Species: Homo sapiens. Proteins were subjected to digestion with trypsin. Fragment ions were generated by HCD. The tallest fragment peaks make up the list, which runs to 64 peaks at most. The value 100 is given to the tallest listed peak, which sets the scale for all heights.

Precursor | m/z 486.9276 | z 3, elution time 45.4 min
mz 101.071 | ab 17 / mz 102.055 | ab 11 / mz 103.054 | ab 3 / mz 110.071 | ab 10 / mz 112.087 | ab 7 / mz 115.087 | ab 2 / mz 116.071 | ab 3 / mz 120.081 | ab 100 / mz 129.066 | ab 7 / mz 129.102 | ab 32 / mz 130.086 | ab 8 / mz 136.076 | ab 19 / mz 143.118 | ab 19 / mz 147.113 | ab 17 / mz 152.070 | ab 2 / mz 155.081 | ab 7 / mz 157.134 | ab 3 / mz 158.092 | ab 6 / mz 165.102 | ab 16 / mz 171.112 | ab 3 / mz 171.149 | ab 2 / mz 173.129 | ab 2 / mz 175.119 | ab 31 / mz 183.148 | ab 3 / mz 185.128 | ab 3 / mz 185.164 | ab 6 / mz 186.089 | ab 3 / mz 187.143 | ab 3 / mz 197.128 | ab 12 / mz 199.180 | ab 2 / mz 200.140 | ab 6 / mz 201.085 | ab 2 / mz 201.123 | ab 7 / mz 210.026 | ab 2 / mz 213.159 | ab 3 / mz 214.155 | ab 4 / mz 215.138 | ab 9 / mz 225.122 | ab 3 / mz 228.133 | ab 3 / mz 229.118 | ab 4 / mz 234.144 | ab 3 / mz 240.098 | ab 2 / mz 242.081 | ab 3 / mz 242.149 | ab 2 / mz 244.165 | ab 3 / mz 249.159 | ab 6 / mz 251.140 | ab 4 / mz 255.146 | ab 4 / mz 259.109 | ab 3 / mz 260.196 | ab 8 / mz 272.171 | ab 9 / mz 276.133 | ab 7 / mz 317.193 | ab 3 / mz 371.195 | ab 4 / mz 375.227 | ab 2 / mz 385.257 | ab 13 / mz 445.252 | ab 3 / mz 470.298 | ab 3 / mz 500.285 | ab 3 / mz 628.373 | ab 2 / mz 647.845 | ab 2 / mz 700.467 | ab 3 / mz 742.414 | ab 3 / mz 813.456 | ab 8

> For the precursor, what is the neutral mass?
1457.761 Da, calculated as (m/z − 1.00728) × 3.

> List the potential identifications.
#1 FQLEQANKDLPR (99%)

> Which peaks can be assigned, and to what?
imm. F = 120.081, y1 = 175.119, imm. Q = 101.071, y3 = 385.257, imm. E = 102.055, y2 = 272.171, y7 = 813.456, b2 = 276.133, imm. R-17 = 112.087, y1-17 = 158.092, y2-17 = 255.146, y6 = 742.414, y4 = 500.285, b2-17 = 259.109, y11-17^2 = 647.845, y5 = 628.373

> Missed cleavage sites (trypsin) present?
The chain stayed uncut after K8, which makes 1.